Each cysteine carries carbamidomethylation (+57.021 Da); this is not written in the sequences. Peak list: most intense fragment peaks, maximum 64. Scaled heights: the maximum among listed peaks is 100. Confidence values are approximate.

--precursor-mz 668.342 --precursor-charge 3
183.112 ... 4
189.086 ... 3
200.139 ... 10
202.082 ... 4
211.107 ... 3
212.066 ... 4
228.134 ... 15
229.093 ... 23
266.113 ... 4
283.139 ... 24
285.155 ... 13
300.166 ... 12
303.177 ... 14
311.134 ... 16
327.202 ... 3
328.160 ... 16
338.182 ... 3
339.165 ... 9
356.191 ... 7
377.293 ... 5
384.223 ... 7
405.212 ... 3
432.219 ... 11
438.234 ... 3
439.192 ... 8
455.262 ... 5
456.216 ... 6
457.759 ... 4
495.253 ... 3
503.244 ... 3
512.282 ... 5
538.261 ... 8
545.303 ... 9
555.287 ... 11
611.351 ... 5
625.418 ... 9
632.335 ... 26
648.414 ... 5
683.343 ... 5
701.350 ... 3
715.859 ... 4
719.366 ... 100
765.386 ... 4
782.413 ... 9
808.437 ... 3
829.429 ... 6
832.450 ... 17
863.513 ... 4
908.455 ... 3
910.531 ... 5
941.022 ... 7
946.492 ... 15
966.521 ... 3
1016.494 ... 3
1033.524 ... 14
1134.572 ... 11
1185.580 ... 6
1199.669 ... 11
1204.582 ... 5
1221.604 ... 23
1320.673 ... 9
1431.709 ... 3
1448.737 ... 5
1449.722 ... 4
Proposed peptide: [+43.0058]-QGVQVQVSTSNISSLEGAR 99%
PTMs: carbamylation on the N-terminus
Molecular formula: C81H139N27O32
Intensity explained: 77%
Bonds covered: 15 of 18
Source protein: Fatty acid synthase (FASN, P49327)
Position in protein: 1935-1953
Species: Homo sapiens
Stretches of unproven order: Q1-G2, G17-R19
Peak assignments: 189.086 -> int ST | 200.139 -> int VQ-CO | 202.082 -> int SN | 212.066 -> b2-NH3 | 228.134 -> int VQ | 229.093 -> b2 | 285.155 -> int GVQ | 300.166 -> a3 | 303.177 -> y3 | 311.134 -> b3-NH3 | 327.202 -> int VQV | 328.160 -> b3 | 356.191 -> int QVQ | 384.223 -> int GVQV | 432.219 -> y4 | 439.192 -> b4-NH3 | 455.262 -> int VQVQ | 456.216 -> b4 | 538.261 -> b5-NH3 | 545.303 -> y5 | 555.287 -> b5 | 632.335 -> y6 | 683.343 -> b6 | 701.350 -> y7-H2O | 715.859 -> y14-H2O(2+) | 719.366 -> y7 | 765.386 -> b7-NH3 | 782.413 -> b7 | 829.429 -> y16-H2O(2+) | 832.450 -> y8 | 946.492 -> y9 | 1016.494 -> y10-NH3 | 1033.524 -> y10 | 1134.572 -> y11 | 1204.582 -> y12-NH3 | 1221.604 -> y12 | 1320.673 -> y13 | 1431.709 -> y14-NH3 | 1448.737 -> y14

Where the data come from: Species of origin: Homo sapiens. Conditions of this sample: strain: BT-474; material: cultured breast cancer cells; extract: full proteome, hydrophilic strong anion exchange fractionation; fraction: 4. Cleaved with trypsin. Peptide fragmentation: HCD.